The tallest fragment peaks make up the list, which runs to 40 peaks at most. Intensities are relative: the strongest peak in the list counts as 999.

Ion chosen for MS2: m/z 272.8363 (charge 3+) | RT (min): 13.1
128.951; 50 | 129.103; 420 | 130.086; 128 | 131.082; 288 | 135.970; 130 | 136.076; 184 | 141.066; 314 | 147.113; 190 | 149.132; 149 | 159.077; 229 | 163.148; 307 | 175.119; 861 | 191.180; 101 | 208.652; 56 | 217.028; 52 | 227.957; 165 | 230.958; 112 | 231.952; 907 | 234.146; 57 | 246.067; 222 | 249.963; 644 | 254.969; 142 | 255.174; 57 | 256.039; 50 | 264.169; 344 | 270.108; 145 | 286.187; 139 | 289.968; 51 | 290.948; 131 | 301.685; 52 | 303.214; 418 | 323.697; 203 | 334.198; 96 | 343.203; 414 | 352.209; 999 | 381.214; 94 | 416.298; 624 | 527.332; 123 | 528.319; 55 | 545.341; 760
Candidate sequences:
  IGTEIKR (99%)
Mods: none
Chemical formula: C35H65N11O11
Calculated mass: 815.4865 Da
Explained intensity: 56%
Cleavages seen: 6 of 6
From protein: Large ribosomal subunit protein eL29 (rpl29, Q54TW3)
Organism: Dictyostelium discoideum
Residues the ladder does not order: none
Ions assigned: 131.082 is internal GT-CO, 141.066 is internal GT-H2O, 159.077 is internal GT, 175.119 is y1+, 208.652 is y3++, 264.169 is y4-H2O++, 286.187 is y2-NH3+, 303.214 is y2+, 323.697 is y5++, 343.203 is y6-H2O++, 352.209 is y6++, 416.298 is y3+, 527.332 is y4-H2O+, 528.319 is y4-NH3+, 545.341 is y4+

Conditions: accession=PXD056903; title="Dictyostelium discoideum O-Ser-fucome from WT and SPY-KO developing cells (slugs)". Sample origin: Dictyostelium discoideum. Conditions of this sample: strain: AX3; genotype: wild type; treatment: immunoprecipitation with anti-O-Ser-fucose antibody; extract: anti-FOS immunoprecipitate. The proteins had been digested by trypsin. The measurements used Q Exactive Plus as the mass spectrometer and HCD for fragmentation.